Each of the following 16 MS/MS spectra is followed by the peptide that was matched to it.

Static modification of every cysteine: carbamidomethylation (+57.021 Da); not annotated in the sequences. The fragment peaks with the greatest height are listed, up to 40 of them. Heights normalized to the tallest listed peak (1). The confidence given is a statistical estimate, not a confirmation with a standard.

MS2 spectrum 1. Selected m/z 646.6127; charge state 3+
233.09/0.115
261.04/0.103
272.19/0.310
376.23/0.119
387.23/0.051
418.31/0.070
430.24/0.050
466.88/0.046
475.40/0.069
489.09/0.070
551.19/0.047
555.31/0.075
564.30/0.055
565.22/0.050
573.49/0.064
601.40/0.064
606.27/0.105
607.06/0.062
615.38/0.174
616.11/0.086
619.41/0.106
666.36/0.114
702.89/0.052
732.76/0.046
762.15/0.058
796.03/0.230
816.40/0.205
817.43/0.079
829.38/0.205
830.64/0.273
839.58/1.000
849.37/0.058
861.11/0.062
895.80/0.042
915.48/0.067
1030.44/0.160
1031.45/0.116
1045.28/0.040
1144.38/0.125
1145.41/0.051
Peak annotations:
839.58: y15++
796.03: y14++
816.40: b8-H2O
829.38: y7
233.09: a2
666.36: y6
261.04: b2
817.43: b8-H2O isotope
555.31: b10++
601.40: y10-H2O++
702.89: y12++
895.80: y16++
Match: M(ox)LSADKGDFQYTMDGDK
Confidence in the match: very likely, 90%
Other possibilities: none
Modified residues: oxidation on M1
Formula: C81H124N20O31S2
Monoisotopic mass: 1936.8183 Da
Intensity explained: 47%
Backbone bonds with an ion: 6 of 16
Organism: Bacillus subtilis
Precursor neutral mass: 1936.816 Da

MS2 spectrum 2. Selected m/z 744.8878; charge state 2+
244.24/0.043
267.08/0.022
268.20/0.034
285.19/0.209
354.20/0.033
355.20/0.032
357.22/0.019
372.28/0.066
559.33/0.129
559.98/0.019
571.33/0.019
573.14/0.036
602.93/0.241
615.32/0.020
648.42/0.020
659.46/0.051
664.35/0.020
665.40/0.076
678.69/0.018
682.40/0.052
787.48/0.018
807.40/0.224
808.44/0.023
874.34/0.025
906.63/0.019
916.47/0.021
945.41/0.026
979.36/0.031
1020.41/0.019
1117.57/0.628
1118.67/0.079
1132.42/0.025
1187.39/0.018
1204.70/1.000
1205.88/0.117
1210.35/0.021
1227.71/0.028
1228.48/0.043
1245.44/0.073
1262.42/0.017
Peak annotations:
1204.70: y11
1117.57: y10
602.93: y11++
807.40: y7
285.19: b3
559.33: y10++
1205.88: y11 isotope
1118.67: y10 isotope
665.40: b7-NH3
1245.44: b12
372.28: b4
682.40: b7
659.46: y12++
1228.48: b12-NH3
244.24: y2
573.14: y5
268.20: b3-NH3
354.20: b4-H2O
1227.71: b12-H2O
1132.42: b11
808.44: y7 isotope
267.08: b3-H2O
916.47: b9
664.35: b7-H2O
357.22: y3
Match: NGISPNVSFSELPK
Confidence in the match: near certain, 99%
Other possibilities: none
Modified residues: none
Formula: C66H105N17O22
Monoisotopic mass: 1487.7620 Da
Intensity explained: 91%
Backbone bonds with an ion: 7 of 13
Organism: Bacillus subtilis
Precursor neutral mass: 1487.761 Da

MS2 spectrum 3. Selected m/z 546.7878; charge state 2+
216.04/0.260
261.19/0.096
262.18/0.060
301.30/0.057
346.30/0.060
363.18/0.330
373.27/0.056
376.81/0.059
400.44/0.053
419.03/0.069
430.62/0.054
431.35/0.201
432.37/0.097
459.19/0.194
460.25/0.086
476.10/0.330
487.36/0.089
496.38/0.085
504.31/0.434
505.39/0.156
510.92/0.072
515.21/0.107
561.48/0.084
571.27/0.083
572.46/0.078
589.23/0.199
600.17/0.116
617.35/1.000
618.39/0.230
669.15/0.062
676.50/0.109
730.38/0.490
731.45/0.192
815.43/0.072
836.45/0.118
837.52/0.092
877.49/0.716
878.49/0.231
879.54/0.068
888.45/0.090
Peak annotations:
617.35: y5
877.49: y7
730.38: y6
504.31: y4
363.18: b3
216.04: b2
878.49: y7 isotope
618.39: y5 isotope
589.23: b5
459.19: b4-NH3
731.45: y6 isotope
505.39: y4 isotope
261.19: y2
496.38: y8++
571.27: b5-H2O
815.43: b7-NH3
346.30: b3-NH3
373.27: y3-NH3
Match: TNFILNENK
Confidence in the match: near certain, 99%
Other possibilities: none
Modified residues: none
Formula: C48H77N13O16
Monoisotopic mass: 1091.5611 Da
Intensity explained: 69%
Backbone bonds with an ion: 6 of 8
Organism: Bacillus subtilis
Precursor neutral mass: 1091.561 Da

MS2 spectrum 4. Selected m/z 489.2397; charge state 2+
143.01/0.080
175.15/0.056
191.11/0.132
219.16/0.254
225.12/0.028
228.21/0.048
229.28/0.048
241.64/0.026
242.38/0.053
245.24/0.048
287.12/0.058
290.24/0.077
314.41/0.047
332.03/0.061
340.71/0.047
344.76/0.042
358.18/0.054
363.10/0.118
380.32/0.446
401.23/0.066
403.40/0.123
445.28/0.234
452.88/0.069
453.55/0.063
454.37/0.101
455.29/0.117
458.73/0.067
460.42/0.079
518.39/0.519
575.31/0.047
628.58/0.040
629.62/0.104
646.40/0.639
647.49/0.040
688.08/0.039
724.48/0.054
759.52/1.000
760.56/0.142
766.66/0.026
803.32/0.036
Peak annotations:
759.52: y6
646.40: y5
518.39: y4
380.32: y6++
219.16: b2
760.56: y6 isotope
191.11: a2
403.40: y3
460.42: b4
290.24: y2
175.15: y1
575.31: b5
647.49: y5 isotope
803.32: b7
Match: SMLQDIDR
Confidence in the match: near certain, 99%
Other possibilities: none
Modified residues: none
Formula: C39H68N12O15S
Monoisotopic mass: 976.4648 Da
Intensity explained: 67%
Backbone bonds with an ion: 6 of 7
Organism: Bacillus subtilis
Precursor neutral mass: 976.465 Da

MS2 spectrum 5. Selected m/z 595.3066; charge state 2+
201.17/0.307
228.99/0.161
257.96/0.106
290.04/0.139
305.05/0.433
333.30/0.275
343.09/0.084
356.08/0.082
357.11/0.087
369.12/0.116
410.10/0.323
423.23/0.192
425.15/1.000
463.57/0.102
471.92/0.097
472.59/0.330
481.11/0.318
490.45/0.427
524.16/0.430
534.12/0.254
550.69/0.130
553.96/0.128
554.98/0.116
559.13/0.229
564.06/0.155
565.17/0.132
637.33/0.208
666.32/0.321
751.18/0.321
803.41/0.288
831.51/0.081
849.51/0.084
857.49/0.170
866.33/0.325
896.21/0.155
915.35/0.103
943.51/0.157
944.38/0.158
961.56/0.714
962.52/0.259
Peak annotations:
961.56: y10
481.11: y10++
201.17: a2
803.41: y8
333.30: y3
962.52: y10 isotope
857.49: b9
228.99: b2
943.51: y10-H2O
369.12: b4-H2O
Match: DISANTAAIADK
Confidence in the match: very likely, 90%
Other possibilities: none
Modified residues: none
Formula: C49H84N14O20
Monoisotopic mass: 1188.5986 Da
Intensity explained: 29%
Backbone bonds with an ion: 3 of 11
Organism: Bacillus subtilis
Precursor neutral mass: 1188.599 Da

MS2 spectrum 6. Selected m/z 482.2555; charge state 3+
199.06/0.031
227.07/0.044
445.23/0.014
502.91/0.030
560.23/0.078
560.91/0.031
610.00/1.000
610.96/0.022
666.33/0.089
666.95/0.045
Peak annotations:
610.00: y10++
666.33: y11++
560.23: y9++
227.07: b2
199.06: a2
502.91: y8++
Match: ILVDDDEELKQK
Confidence in the match: very likely, 90%
Other possibilities: none
Modified residues: none
Formula: C62H105N15O24
Monoisotopic mass: 1443.7457 Da
Intensity explained: 92%
Backbone bonds with an ion: 4 of 11
Organism: Bacillus subtilis
Precursor neutral mass: 1443.745 Da

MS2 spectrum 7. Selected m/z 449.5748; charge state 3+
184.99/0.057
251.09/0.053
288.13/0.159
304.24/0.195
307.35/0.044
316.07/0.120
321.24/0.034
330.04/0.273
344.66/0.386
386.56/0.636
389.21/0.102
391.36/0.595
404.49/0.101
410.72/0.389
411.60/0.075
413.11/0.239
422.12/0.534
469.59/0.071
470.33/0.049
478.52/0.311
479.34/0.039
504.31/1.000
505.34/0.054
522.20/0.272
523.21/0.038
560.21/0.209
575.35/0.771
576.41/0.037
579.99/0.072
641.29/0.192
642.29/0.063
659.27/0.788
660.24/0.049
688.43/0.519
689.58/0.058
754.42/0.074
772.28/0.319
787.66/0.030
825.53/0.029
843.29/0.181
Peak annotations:
504.31: y4
659.27: b6
575.35: y5
386.56: b7++
391.36: y3
422.12: b8++
688.43: y6
344.66: y6++
772.28: b7
478.52: b9++
330.04: b6++
522.20: b10++ or y9-H2O++
413.11: b8-H2O++
560.21: b5
304.24: y2
641.29: b6-H2O
843.29: b8
288.13: y5++
754.42: b7-H2O
689.58: y6 isotope
505.34: y4 isotope
660.24: b6 isotope
576.41: y5 isotope
321.24: b6-H2O++
787.66: y7
825.53: b8-H2O
Match: QTGCLVIAISER
Confidence in the match: near certain, 99%
Other possibilities: none
Modified residues: only the fixed ones
Formula: C56H99N17O19S
Monoisotopic mass: 1345.7024 Da
Intensity explained: 86%
Backbone bonds with an ion: 6 of 11
Organism: Bacillus subtilis
Precursor neutral mass: 1345.703 Da

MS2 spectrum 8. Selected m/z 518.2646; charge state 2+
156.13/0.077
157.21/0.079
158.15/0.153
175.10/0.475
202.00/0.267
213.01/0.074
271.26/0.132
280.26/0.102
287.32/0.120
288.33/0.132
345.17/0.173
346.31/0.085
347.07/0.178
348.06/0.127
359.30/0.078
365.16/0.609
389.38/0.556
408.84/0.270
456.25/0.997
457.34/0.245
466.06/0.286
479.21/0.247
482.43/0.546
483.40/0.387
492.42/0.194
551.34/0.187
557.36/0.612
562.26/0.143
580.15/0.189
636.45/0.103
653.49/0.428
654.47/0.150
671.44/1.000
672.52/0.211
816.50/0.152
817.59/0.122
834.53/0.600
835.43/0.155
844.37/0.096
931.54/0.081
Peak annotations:
671.44: y6
456.25: y4
557.36: y5
365.16: b3
834.53: y7
175.10: y1
408.84: y7-H2O++
202.00: b2
479.21: b4
457.34: y4 isotope
672.52: y6 isotope
580.15: b5
347.07: b3-H2O
835.43: y7 isotope
158.15: y1-NH3
816.50: y7-H2O
562.26: b5-H2O
288.33: y2
271.26: y2-NH3
844.37: b8-NH3
157.21: y1-H2O
359.30: y3
Match: NSYNTPAIR
Confidence in the match: near certain, 99%
Other possibilities: none
Modified residues: none
Formula: C44H70N14O15
Monoisotopic mass: 1034.5145 Da
Intensity explained: 65%
Backbone bonds with an ion: 7 of 8
Organism: Bacillus subtilis
Precursor neutral mass: 1034.515 Da

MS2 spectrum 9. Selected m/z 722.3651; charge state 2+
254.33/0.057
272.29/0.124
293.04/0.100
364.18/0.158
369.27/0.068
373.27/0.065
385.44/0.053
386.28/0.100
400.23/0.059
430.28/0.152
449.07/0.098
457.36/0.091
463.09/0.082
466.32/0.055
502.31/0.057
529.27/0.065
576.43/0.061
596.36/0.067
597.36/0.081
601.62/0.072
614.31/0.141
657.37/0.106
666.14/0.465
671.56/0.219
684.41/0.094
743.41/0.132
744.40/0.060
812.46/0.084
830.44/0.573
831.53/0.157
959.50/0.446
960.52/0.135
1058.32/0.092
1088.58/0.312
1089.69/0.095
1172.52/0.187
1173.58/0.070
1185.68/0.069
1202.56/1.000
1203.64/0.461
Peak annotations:
1202.56: y10
830.44: y7
666.14: y11++
1203.64: y10 isotope
959.50: y8
1088.58: y9
1172.52: b10
831.53: y7 isotope
614.31: b5
960.52: y8 isotope
743.41: b6
272.29: y2
386.28: y3
1089.69: y9 isotope
684.41: y6-NH3
457.36: y4 or a4
812.46: y7-H2O or a7
597.36: b5-NH3
1173.58: b10 isotope
1185.68: y10-NH3
369.27: y3-NH3
596.36: b5-H2O
744.40: b6 isotope
254.33: y2-H2O
Match: IKNEEEPFANPR
Confidence in the match: near certain, 99%
Other possibilities: none
Modified residues: none
Formula: C63H98N18O21
Monoisotopic mass: 1442.7154 Da
Intensity explained: 77%
Backbone bonds with an ion: 8 of 11
Organism: Bacillus subtilis
Precursor neutral mass: 1442.716 Da

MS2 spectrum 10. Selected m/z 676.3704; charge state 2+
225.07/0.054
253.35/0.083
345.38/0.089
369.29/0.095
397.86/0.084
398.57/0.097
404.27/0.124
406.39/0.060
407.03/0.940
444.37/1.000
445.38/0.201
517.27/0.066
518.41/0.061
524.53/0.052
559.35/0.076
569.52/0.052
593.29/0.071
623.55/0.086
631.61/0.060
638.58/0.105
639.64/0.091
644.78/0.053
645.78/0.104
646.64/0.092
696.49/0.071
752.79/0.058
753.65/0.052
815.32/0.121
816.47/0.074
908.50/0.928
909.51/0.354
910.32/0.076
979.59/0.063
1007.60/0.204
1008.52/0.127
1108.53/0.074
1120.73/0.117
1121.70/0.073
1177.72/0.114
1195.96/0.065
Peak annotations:
444.37: y4
407.03: y7++
908.50: b8
909.51: b8 isotope
1007.60: b9
445.38: y4 isotope
1008.52: b9 isotope
1120.73: b10
1177.72: b11
345.38: y3
559.35: y5
1121.70: b10 isotope
696.49: b6
979.59: a9
225.07: b2
Match: (pyro)-QITVDRPDVIGR
Confidence in the match: near certain, 99%
Other possibilities: none
Modified residues: cyclisation to pyroglutamate on the N-terminus
Formula: C58H98N18O19
Monoisotopic mass: 1350.7256 Da
Intensity explained: 69%
Backbone bonds with an ion: 8 of 11
Organism: Bacillus subtilis
Precursor neutral mass: 1350.726 Da

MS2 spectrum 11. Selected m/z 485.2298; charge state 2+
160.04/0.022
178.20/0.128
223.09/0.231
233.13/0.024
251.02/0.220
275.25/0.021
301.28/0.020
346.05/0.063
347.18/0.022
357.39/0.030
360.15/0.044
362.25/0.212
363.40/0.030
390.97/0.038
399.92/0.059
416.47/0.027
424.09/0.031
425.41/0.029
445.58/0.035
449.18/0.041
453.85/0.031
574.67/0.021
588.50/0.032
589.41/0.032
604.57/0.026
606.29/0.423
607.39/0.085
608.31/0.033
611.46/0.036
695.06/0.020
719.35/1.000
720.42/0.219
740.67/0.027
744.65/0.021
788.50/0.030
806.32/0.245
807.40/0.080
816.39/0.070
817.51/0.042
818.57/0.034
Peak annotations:
719.35: y7
606.29: y6
806.32: y8
223.09: a2
251.02: b2
720.42: y7 isotope
362.25: y4
607.39: y6 isotope
807.40: y8 isotope
360.15: y7++
608.31: b5
363.40: y4 isotope
233.13: b2-H2O
275.25: y3
Match: YSLEDSGAK
Confidence in the match: near certain, 99%
Other possibilities: none
Modified residues: none
Formula: C41H64N10O17
Monoisotopic mass: 968.4451 Da
Intensity explained: 75%
Backbone bonds with an ion: 5 of 8
Organism: Bacillus subtilis
Precursor neutral mass: 968.445 Da

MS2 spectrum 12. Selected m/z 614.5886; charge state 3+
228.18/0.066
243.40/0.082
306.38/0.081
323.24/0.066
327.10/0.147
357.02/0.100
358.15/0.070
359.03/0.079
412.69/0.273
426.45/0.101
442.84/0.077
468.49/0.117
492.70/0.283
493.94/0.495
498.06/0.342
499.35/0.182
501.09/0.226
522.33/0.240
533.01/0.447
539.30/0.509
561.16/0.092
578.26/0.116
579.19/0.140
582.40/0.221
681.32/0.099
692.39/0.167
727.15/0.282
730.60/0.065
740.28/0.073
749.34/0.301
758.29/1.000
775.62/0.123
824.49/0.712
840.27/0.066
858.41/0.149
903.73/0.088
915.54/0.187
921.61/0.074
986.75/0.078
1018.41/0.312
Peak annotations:
758.29: y13++
824.49: y7
1018.41: b9
749.34: y13-H2O++
492.70: y8++
727.15: y6
412.69: y7++
858.41: b8
327.10: b3
681.32: y11++
228.18: b2
Match: LNVPGM(ox)TECPSCGEM(ox)K
Confidence in the match: very likely, 90%
Other possibilities: none
Modified residues: oxidation on M6 and oxidation on M15
Formula: C72H120N20O28S4
Monoisotopic mass: 1840.7464 Da
Intensity explained: 44%
Backbone bonds with an ion: 6 of 15
Organism: Bacillus subtilis
Precursor neutral mass: 1840.744 Da

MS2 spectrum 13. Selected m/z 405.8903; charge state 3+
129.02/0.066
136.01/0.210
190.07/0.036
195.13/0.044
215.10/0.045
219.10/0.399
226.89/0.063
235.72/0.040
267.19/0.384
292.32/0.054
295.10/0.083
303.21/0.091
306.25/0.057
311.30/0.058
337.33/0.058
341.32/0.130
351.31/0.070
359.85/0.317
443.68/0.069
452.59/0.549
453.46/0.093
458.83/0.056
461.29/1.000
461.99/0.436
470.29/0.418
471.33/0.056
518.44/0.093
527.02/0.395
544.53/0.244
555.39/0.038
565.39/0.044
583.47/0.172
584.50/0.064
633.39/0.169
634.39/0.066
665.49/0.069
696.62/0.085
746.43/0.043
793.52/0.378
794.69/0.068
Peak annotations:
461.29: y8++
470.29: y4
527.02: y9++
267.19: a2
793.52: y7
136.01: immonium Y
583.47: y5
633.39: b5
341.32: y3
696.62: y6
295.10: b2
794.69: y7 isotope
634.39: b5 isotope
584.50: y5 isotope
471.33: y4 isotope
292.32: y5++
565.39: y5-H2O
746.43: b6
235.72: y4++
Match: YMKPLIEHGK
Confidence in the match: near certain, 99%
Other possibilities: none
Modified residues: none
Formula: C56H90N14O14S
Monoisotopic mass: 1214.6482 Da
Intensity explained: 57%
Backbone bonds with an ion: 7 of 9
Organism: Bacillus subtilis
Precursor neutral mass: 1214.649 Da

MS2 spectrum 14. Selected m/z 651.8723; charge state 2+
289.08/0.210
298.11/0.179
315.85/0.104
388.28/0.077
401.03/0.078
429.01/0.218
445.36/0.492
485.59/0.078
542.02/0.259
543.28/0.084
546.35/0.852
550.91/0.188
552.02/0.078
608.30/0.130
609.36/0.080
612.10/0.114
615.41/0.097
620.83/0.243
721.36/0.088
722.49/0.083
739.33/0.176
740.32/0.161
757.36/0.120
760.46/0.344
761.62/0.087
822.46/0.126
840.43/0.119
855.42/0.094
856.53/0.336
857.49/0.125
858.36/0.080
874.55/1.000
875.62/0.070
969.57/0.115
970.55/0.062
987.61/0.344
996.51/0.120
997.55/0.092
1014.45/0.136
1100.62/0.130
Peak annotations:
874.55: y8
546.35: y5
445.36: y4
760.46: y7
987.61: y9
429.01: b4 or y8-H2O++
289.08: y2
550.91: y10++
298.11: b3-H2O
739.33: b7-H2O
1014.45: b10
1100.62: y10
996.51: b10-H2O
757.36: b7
840.43: b8-H2O
969.57: y9-H2O
761.62: y7 isotope
543.28: b5
401.03: a4
388.28: y3
875.62: y8 isotope
Match: TTLINTLTGVNR
Confidence in the match: near certain, 99%
Other possibilities: none
Modified residues: none
Formula: C55H99N17O19
Monoisotopic mass: 1301.7303 Da
Intensity explained: 68%
Backbone bonds with an ion: 8 of 11
Organism: Bacillus subtilis
Precursor neutral mass: 1301.730 Da

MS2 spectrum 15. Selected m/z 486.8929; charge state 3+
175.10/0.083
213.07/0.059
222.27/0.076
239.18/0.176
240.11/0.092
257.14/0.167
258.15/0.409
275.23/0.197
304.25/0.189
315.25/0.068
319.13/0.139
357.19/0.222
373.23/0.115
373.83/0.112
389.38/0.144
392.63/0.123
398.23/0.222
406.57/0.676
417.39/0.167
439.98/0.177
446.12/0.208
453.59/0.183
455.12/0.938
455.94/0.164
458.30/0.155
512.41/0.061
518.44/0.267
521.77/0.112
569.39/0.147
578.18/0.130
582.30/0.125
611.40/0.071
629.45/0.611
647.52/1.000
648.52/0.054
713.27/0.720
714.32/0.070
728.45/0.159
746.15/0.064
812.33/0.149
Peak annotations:
647.52: y5
713.27: b6
406.57: b7++
629.45: y5-H2O
518.44: y4
357.19: b6++
304.25: y2
417.39: y3
812.33: b7
569.39: b10-H2O++
582.30: b5
373.83: y6++
521.77: b9++
175.10: y1
714.32: b6 isotope
648.52: y5 isotope
Match: DHQSNMVETLER
Confidence in the match: near certain, 99%
Other possibilities: none
Modified residues: none
Formula: C58H95N19O23S
Monoisotopic mass: 1457.6569 Da
Intensity explained: 52%
Backbone bonds with an ion: 7 of 11
Organism: Bacillus subtilis
Precursor neutral mass: 1457.657 Da

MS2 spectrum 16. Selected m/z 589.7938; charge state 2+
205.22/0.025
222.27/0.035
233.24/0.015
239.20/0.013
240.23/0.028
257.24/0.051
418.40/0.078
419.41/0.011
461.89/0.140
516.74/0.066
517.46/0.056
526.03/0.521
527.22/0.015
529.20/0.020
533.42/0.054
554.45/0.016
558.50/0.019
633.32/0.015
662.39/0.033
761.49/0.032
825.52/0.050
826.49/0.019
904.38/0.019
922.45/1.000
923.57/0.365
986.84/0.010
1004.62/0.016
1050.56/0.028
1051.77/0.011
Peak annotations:
922.45: y7
526.03: y8++
923.57: y7 isotope
461.89: y7++
418.40: y3
517.46: b4
533.42: y4
257.24: b2
825.52: y6
662.39: y5
761.49: b6
1050.56: y8
240.23: b2-NH3
826.49: y6 isotope
1004.62: b8
419.41: y3 isotope
Match: KKPYEDNER
Confidence in the match: near certain, 99%
Other possibilities: none
Modified residues: none
Formula: C50H79N15O18
Monoisotopic mass: 1177.5728 Da
Intensity explained: 90%
Backbone bonds with an ion: 7 of 8
Organism: Bacillus subtilis
Precursor neutral mass: 1177.573 Da

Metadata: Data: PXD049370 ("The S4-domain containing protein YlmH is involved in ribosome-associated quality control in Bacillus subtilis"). The biological source of the sample is Bacillus subtilis subsp. subtilis str. 168. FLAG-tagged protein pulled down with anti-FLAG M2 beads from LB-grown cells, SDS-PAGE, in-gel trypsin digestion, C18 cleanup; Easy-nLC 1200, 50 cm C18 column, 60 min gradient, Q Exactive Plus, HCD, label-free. Proteolysis was carried out with trypsin. Data were collected on Q Exactive Plus. Fragment m/z values are accurate only to about 0.5.